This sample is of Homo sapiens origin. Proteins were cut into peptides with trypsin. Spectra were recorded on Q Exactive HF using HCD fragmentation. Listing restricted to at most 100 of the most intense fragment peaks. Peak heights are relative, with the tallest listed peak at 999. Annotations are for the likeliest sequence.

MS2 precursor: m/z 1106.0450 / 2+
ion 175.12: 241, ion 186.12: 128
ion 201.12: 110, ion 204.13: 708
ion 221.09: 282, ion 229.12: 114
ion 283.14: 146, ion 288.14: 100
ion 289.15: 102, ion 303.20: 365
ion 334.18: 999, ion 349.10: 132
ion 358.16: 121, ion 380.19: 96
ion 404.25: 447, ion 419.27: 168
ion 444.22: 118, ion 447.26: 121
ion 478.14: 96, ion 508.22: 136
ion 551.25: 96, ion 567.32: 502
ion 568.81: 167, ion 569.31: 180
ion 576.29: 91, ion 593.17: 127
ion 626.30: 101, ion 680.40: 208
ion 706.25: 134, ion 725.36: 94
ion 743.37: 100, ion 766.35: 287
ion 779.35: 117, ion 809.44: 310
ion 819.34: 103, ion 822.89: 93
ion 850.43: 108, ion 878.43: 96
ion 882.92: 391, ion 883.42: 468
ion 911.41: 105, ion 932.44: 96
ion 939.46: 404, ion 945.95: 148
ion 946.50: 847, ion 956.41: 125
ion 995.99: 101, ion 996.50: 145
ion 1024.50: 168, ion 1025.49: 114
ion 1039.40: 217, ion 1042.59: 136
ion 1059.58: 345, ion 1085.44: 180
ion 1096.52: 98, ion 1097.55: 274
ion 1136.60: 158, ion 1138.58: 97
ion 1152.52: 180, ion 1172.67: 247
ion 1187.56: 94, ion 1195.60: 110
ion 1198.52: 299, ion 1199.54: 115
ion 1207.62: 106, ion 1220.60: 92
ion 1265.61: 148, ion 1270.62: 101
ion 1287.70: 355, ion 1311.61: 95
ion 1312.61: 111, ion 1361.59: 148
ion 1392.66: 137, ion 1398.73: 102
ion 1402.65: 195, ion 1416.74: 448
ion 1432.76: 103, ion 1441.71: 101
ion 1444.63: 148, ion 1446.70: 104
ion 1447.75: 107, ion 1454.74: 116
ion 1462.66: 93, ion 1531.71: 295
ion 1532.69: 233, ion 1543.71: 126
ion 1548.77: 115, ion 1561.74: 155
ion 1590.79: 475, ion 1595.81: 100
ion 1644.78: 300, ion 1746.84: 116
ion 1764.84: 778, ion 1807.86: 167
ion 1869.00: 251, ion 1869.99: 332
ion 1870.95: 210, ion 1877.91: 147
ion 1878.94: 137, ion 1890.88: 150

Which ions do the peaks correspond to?
204.13 [y(2)], 303.20 [y(3)], 404.25 [y(4)], 567.32 [y(5)], 680.40 [y(6)], 809.44 [y(7)], 946.50 [y(8)], 1059.58 [y(9)], 1172.67 [y(10)], 1287.70 [y(11)], 1416.74 [y(12)], 1764.84 [y(14)], 882.92 [y(14)++], 1877.91 [y(15)], 939.46 [y(15)++], 995.99 [y(16)++], 1024.50 [y(17)++], 221.09 [b(2)], 334.18 [b(3)], 447.26 [b(4)], 1152.52 [b(9)], 1265.61 [b(10)], 1402.65 [b(11)], 1531.71 [b(12)], 766.35 [b(12)++], 1644.78 [b(13)], 822.89 [b(13)++], 1807.86 [b(14)], 186.12 [y(2)-H2O], 1398.73 [y(12)-H2O], 1746.84 [y(14)-H2O], 1890.88 [b(15)-H2O], 945.95 [b(15)-H2O++], 419.27 [a(4)], 1097.55 [precursor-NH3++], 201.12 [int TV], 229.12 [int DL], 349.10 [int C(cam)M(cam)], 358.16 [int EDL], 380.19 [int IHE], 478.14 [int C(cam)M(cam)E], 593.17 [int C(cam)M(cam)ED], 883.42 [y(14)++ iso1], 996.50 [y(16)++ iso1]

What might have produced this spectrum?
YGIIC(cam)M(cam)EDLIHEIYTVGK
Conf.: fairly confident

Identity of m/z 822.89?
m/z 822.89 is identified as b(13)++, representing the first 13 residues (YGIICMEDLIHEI), charge 2+.